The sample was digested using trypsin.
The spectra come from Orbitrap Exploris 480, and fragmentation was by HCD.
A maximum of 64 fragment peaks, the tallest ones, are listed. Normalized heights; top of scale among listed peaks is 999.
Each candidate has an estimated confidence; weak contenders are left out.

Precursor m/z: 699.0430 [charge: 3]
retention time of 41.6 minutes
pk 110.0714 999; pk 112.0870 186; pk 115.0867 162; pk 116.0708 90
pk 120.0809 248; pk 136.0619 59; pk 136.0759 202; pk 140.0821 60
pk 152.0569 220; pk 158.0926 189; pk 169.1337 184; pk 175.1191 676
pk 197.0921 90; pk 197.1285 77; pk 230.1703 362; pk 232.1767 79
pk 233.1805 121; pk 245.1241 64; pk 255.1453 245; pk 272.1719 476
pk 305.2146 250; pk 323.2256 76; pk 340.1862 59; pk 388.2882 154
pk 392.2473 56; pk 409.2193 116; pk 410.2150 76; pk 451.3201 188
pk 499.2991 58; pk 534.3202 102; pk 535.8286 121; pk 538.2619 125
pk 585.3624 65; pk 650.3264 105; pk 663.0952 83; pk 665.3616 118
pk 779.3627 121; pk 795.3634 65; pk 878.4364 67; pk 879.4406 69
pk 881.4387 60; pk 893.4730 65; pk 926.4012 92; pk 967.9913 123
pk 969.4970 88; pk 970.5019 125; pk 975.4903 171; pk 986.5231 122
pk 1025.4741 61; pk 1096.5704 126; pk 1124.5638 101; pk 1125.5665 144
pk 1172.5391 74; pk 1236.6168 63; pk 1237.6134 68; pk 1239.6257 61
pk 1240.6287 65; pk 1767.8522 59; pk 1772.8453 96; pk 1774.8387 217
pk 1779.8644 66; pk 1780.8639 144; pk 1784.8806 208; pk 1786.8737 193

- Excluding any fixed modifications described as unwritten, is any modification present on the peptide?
  Yes (a TMTpro tag on the N-terminus and a TMTpro tag on K3).

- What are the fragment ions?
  {"175.1191": "y1+ +R", "409.2193": "y3+ +FS", "538.2619": "y4+ +E", "795.3634": "y6+ +QE", "926.4012": "y7+ +M", "1025.4741": "y8+ +V", "1172.5391": "y9+ +F", "535.8286": "b4++", "585.3624": "b5++ +V", "158.0926": "y1-NH3+", "245.1241": "y2-NH3+", "112.0870": "R-NH3 immonium", "120.0809": "F immonium", "305.2146": "tag ion"}

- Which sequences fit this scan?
  (+304.21)-GEK(+304.21)FVMQEEFSR (near certain)

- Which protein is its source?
  Protein disulfide-isomerase A3 (PDIA3, P30101), residues 333 to 344.